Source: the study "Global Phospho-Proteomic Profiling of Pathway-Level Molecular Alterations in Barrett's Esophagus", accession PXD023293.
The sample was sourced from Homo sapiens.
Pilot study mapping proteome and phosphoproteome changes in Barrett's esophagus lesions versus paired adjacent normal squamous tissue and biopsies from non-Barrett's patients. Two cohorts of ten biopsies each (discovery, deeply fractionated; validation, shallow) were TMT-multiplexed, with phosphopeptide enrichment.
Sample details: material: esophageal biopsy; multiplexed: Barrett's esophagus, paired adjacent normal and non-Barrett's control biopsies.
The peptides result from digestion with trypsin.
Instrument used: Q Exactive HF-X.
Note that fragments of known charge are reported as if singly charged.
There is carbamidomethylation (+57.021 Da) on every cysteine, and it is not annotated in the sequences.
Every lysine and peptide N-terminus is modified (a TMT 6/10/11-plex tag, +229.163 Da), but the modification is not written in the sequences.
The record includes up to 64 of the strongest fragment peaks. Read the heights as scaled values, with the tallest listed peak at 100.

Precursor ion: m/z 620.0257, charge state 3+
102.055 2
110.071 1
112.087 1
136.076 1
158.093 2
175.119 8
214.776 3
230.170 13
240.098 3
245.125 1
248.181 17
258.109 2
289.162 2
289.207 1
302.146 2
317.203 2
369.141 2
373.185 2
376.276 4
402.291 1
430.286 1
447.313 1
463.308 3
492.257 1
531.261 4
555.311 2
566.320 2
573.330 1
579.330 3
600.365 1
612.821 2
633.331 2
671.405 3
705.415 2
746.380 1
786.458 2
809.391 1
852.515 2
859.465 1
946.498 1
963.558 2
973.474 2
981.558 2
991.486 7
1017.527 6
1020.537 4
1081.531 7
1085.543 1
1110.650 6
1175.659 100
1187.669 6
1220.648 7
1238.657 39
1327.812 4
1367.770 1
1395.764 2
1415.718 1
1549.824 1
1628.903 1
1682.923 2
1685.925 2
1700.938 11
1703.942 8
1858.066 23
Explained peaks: 376.276 y1 | 463.308 y2 | 600.365 y3 | 671.405 y4 | 1327.812 y8 | 531.261 b3 | 1187.669 b7 | 1395.764 b9 | 1367.770 a9 | 1858.066 p | 102.055 imm E | 110.071 imm H | 230.170 cleaved tag
Peptide call: GEN[Deamidated]ALKDAHSK, probability 80%
Observed mass: 1857.055 Da